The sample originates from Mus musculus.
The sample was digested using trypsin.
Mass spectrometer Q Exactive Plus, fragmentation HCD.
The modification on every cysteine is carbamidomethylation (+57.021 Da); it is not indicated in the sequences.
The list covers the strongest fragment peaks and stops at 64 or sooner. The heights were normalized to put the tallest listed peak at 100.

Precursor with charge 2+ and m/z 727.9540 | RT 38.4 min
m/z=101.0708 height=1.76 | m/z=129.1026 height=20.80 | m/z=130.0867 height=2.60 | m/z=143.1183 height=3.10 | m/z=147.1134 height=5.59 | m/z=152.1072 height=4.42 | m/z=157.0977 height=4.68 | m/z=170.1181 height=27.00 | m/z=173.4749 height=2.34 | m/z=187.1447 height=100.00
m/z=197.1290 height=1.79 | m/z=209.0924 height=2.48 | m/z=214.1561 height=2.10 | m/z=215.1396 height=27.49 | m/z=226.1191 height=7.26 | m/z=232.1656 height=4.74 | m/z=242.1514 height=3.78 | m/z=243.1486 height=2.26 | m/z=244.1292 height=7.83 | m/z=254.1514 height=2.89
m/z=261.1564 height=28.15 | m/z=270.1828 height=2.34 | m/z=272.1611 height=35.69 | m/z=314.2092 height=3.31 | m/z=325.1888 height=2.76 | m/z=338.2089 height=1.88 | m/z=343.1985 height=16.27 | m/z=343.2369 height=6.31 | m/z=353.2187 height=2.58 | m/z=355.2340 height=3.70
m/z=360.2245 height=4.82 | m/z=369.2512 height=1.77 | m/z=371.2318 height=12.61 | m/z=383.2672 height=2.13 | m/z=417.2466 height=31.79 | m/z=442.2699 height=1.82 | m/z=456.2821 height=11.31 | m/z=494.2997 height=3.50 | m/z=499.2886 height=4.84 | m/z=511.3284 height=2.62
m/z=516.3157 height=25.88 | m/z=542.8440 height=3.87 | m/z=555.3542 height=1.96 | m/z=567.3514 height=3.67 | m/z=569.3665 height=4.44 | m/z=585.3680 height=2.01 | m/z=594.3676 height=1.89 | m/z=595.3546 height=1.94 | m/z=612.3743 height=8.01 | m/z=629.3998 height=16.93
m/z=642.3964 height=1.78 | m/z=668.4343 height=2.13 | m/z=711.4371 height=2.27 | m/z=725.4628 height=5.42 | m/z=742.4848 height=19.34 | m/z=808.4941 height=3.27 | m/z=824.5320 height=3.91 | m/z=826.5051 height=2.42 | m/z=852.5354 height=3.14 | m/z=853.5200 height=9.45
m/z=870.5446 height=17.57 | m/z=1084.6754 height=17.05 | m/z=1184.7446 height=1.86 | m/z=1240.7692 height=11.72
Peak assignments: 101.0708 -> immonium Q | 129.1026 -> y1-H2O | 130.0867 -> y1-NH3 | 147.1134 -> y1 | 157.0977 -> int. GV | 187.1447 -> a2 | 197.1290 -> b2-H2O | 214.1561 -> int. QL-CO | 215.1396 -> b2 | 242.1514 -> int. QL | 244.1292 -> y2-NH3 | 254.1514 -> b3-H2O | 261.1564 -> y2 | 270.1828 -> int. LGV | 272.1611 -> b3 | 314.2092 -> int. VK(+86.04) | 343.1985 -> y3-NH3 | 343.2369 -> a4 | 353.2187 -> b4-H2O | 355.2340 -> int. QLI | 360.2245 -> y3 | 369.2512 -> int. IVGV | 371.2318 -> b4 | 383.2672 -> int. LIVG | 417.2466 -> y4 | 442.2699 -> int. VK(+86.04)Q | 456.2821 -> int. K(+86.04)QL | 499.2886 -> y5-NH3 | 516.3157 -> y5 | 542.8440 -> y9++ | 555.3542 -> int. VK(+86.04)QL | 567.3514 -> b5-H2O | 569.3665 -> int. K(+86.04)QLI | 585.3680 -> b5 | 612.3743 -> y6-NH3 | 629.3998 -> y6 | 725.4628 -> y7-NH3 | 742.4848 -> y7 | 808.4941 -> b7-H2O | 826.5051 -> b7 | 853.5200 -> y8-NH3 | 870.5446 -> y8 | 1084.6754 -> y9 | 1240.7692 -> y11
Best match: TLGVK(+86.04)QLIVGVNK
Conf.: 0.90
Alternatives: none close
Mods: hydroxyisobutyrylation on K5
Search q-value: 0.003
Precursor neutral mass: 1453.893 Da
Order not fixed by the main ion series: T1-L2